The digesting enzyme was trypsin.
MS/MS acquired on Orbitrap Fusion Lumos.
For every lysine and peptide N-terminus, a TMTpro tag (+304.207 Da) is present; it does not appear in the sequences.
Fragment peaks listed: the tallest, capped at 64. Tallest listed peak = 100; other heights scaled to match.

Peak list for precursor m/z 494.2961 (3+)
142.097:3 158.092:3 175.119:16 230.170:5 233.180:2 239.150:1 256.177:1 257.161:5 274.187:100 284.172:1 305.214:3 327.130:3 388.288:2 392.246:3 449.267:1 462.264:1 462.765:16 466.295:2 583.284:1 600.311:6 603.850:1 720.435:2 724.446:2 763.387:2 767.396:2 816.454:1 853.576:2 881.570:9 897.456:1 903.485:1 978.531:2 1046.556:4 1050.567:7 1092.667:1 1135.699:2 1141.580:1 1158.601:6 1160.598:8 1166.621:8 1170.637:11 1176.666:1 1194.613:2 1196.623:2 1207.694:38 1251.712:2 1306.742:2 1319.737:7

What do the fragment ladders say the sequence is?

The precursor's neutral mass is 1479.866 Da, given m/z 494.2961 and charge 3+.

y ladder as read from the C-terminus, with water plus a proton (19.018) as the base:
y1 175.119: +156.101 = R
y2 274.187: +99.068 = V
y ion 600.311: +326.124 = tentatively Y + Y
Last y ion to MH+: 880.56 = an unassigned stretch

b ladder as read from the N-terminus, with a proton (1.007) as the base:
b1 392.246: +391.239 = S with the terminal +304.21
b2 449.267: +57.021 = G
b3 881.570: +432.303 = K(+304.21)
b ion 1092.667: +211.097 = a gap (could be N + P, in either order)
b ion 1207.694: +115.027 = D
Last b ion to MH+ minus water: 255.17 = a gap (could be R + V, in either order)

That gives SGK(211.097 Da)DVR; these steps do not settle the rest.

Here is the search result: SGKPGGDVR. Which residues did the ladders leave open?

PGG weighs 211.096, for the gap of 211.097.
Calculated mass 1479.865 Da; observed 1479.866 Da.

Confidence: almost certain, 99%
Ions assigned: 158.09 [y1-NH3], 175.12 [y1], 256.18 [y2-H2O], 257.16 [y2-NH3], 274.19 [y2], 305.21 [cleaved tag], 327.13 [PGGD internal], 392.25 [b1], 449.27 [b2], 583.28 [y6-NH3], 600.31 [y6], 853.58 [a3], 881.57 [b3], 1092.67 [b6], 1207.69 [b7]